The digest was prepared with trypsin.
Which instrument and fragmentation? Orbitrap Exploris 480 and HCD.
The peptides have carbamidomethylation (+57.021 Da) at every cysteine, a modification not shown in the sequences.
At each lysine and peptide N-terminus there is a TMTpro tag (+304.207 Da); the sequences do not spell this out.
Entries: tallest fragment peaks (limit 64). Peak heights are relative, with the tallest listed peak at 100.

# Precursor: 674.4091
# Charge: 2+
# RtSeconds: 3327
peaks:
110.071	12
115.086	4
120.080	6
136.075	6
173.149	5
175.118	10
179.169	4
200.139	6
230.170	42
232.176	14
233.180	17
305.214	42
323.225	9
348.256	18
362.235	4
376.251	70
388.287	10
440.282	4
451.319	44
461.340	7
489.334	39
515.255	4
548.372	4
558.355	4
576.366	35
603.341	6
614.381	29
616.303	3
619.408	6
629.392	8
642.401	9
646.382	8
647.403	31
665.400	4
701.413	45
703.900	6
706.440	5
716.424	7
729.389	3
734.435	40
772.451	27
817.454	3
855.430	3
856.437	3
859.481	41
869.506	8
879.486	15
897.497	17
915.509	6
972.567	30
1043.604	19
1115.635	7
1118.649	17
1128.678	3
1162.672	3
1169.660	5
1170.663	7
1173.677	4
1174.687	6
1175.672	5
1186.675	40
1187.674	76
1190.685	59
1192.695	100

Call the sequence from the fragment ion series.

Charge 2+ and m/z 674.4091 put the neutral mass of the precursor at 1346.804 Da.

y ladder from the C-terminus, baseline water + proton = 19.018:
y1 451.319: +432.301 = K(+304.21)
y2 614.381: +163.062 = Y
y3 701.413: +87.032 = S
y4 772.451: +71.038 = A
y5 859.481: +87.030 = S
y6 972.567: +113.086 = L/I
Spacing between the final y ion and MH+: 375.24 = A with the terminal +304.21

The b series goes from the N-terminus, and its starting value is a proton (1.007):
b1 376.251: +375.244 = A with the terminal +304.21
b2 489.334: +113.083 = L/I
b3 576.366: +87.032 = S
b4 647.403: +71.037 = A
b5 734.435: +87.032 = S
b6 897.497: +163.062 = Y
From the end of the b ladder to the whole peptide (MH+, less water): 432.30 = K(+304.21)

Assigned peptide ALSASYK, theoretical mass 1346.805 Da. Note that the steps do not separate L from I.

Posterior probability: 99%
Fragment ions: 136.075 is Y immonium, 305.214 is whole tag, 348.256 is a1, 376.251 is b1, 451.319 is y1, 461.340 is a2, 489.334 is b2, 548.372 is a3, 558.355 is b3-H2O, 576.366 is b3, 614.381 is y2, 619.408 is a4, 629.392 is b4-H2O, 647.403 is b4, 665.400 is precursor-H2O^2, 701.413 is y3, 706.440 is a5, 716.424 is b5-H2O, 734.435 is b5, 772.451 is y4, 859.481 is y5, 869.506 is a6, 879.486 is b6-H2O, 897.497 is b6, 972.567 is y6